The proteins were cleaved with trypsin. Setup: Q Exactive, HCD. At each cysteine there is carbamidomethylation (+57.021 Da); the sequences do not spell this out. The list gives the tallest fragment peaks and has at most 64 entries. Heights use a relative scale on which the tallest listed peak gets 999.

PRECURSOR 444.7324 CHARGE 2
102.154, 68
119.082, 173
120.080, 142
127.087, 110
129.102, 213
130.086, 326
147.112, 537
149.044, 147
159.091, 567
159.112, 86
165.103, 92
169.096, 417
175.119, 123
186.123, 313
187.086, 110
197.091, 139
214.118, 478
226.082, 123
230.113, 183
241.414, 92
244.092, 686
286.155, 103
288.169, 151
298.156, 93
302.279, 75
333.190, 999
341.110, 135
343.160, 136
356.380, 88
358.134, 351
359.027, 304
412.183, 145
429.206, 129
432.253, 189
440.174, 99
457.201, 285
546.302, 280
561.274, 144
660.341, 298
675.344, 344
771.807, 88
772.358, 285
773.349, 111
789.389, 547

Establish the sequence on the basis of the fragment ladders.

Precursor m/z = 444.7324, charge = 2+, neutral mass = 887.450 Da.

y-ion ladder, read starting at the C-terminus, from H2O plus a proton (19.018):
y1 147.112: +128.094 = K
y2 333.190: +186.078 = W
y3 432.253: +99.063 = V
y4 546.302: +114.049 = N
y5 675.344: +129.042 = E
y6 789.389: +114.045 = N
Spacing between the final y ion and MH+: 99.07 = V

Beginning at a proton (1.007), read the b ions from the N-terminus:
b2 214.118: +213.111 = a gap that may be G + R, or N + V (this step gives no order)
b3 343.160: +129.042 = E
b4 457.201: +114.041 = N
Taking water and the last b ion from MH+ leaves 413.25 = a gap, left open

matched_peptide = VNENVWK; calculated_mass = 887.450 Da.

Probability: 0.99
What each peak is: y1 = 147.112, y2 = 333.190, y3 = 432.253, y4 = 546.302, y5 = 675.344, y6 = 789.389, b2 = 214.118, b3 = 343.160, b4 = 457.201, y1-H2O = 129.102, y1-NH3 = 130.086, y6-NH3 = 772.358, b2-NH3 = 197.091, b4-NH3 = 440.174, a2 = 186.123, a4 = 429.206, internal NE-H2O = 226.082, internal NE = 244.092, internal VW = 286.155, internal NEN = 358.134, immonium W = 159.091